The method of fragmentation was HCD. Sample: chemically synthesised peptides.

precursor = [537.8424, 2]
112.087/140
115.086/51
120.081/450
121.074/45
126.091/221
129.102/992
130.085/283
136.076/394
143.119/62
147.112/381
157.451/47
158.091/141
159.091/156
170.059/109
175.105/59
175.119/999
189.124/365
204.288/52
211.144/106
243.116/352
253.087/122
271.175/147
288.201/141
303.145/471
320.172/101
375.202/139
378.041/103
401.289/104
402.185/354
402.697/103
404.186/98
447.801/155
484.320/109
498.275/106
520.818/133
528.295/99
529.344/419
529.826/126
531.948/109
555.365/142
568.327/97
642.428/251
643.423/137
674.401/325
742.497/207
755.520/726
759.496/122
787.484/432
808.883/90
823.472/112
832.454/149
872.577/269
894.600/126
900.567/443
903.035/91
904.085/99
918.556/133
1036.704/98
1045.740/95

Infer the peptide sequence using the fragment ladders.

Precursor at m/z 537.8424 and 2+, hence neutral mass 1073.670 Da.

The y ions, taken from the C-terminus, build up from water plus a proton (19.018):
y1 175.119: +156.101 = R
y2 288.201: +113.082 = L/I
y3 401.289: +113.088 = L/I
y4 529.344: +128.055 = Q
y5 642.428: +113.084 = L/I
y6 755.520: +113.092 = L/I
Whole peptide (MH+) minus the last y ion: 319.16 = a gap that could be R + Y

b ions: N-terminus first, starting mass one proton (1.007):
b2 320.172: +319.165 = a gap that could be R + Y
b 674.401: +354.229 = an unresolved gap
b 787.484: +113.083 = L/I
b 900.567: +113.083 = L/I
From the final b ion to the full peptide (MH+, water subtracted): 156.10 = R

The steps fix [gap 319.165]LLQLLR, where a mass stands for residues that they leave open. I and L are not distinguished.

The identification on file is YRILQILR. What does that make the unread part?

YR weighs 319.164, for the gap of 319.165.
Total: 1073.671 Da calculated, 1073.670 Da from the precursor.

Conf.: 99%
Labelled peaks:
imm(R-NH3)	112.087
imm(Y)	136.076
y1-NH3	158.091
y1	175.119
y2-NH3	271.175
y2	288.201
b2-NH3	303.145
b2	320.172
y3	401.289
y7-NH3++	447.801
y4	529.344
y5	642.428
b5	674.401
y6	755.520
b6	787.484
a7	872.577
y7-NH3	894.600
b7	900.567